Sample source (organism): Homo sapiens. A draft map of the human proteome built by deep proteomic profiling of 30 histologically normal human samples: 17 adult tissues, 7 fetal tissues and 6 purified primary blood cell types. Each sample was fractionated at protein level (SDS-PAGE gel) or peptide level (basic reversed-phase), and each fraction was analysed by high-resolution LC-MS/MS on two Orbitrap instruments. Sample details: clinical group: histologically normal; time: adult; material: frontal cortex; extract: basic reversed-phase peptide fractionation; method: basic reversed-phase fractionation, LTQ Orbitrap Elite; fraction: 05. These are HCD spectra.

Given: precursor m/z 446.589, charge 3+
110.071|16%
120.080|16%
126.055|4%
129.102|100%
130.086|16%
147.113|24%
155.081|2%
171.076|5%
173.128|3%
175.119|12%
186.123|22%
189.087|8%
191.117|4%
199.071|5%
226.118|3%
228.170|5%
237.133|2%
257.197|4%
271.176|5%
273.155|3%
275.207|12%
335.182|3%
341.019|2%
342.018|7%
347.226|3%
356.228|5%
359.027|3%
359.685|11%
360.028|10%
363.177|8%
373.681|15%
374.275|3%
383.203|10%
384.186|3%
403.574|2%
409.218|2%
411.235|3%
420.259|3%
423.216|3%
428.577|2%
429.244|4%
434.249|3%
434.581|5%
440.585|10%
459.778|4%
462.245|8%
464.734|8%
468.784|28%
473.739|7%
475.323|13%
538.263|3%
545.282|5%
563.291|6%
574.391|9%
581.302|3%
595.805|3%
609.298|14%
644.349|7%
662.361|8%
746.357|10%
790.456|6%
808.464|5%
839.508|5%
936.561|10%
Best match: ESGKPGAHVTVKK (99%)
Calculated mass: 1336.7463 Da | Explained intensity: 72% | Backbone bonds with an ion: 9 of 12 | Stretches of unproven order: S2-K4, G6-A7
Assignments: imm(H) 110.071 | y1-H2O+ 129.102 | y1-NH3+ 130.086 | y1+ 147.113 | int PG 155.081 | int GK 186.123 | a2+ 189.087 | b2-H2O+ 199.071 | int PGA 226.118 | int VK 228.170 | int HV 237.133 | y2-H2O+ 257.197 | int SGK 273.155 | y2+ 275.207 | y6-H2O++ 347.226 | y6++ 356.228 | int PGAH 363.177 | b8-H2O++ 373.681 | y3+ 374.275 | b4-H2O+ 384.186 | y12+++ 403.574 | int AHVT 409.218 | y8++ 420.259 | b9-H2O++ 423.216 | prec-H2O+++ 440.585 | y9-H2O++ 459.778 | int PGAHV 462.245 | y9++ 468.784 | b10-H2O++ 473.739 | y4+ 475.323 | b6-H2O+ 538.263 | int PGAHVT 563.291 | y5+ 574.391 | b7-H2O+ 609.298 | b8-H2O+ 746.357 | y8+ 839.508 | y9+ 936.561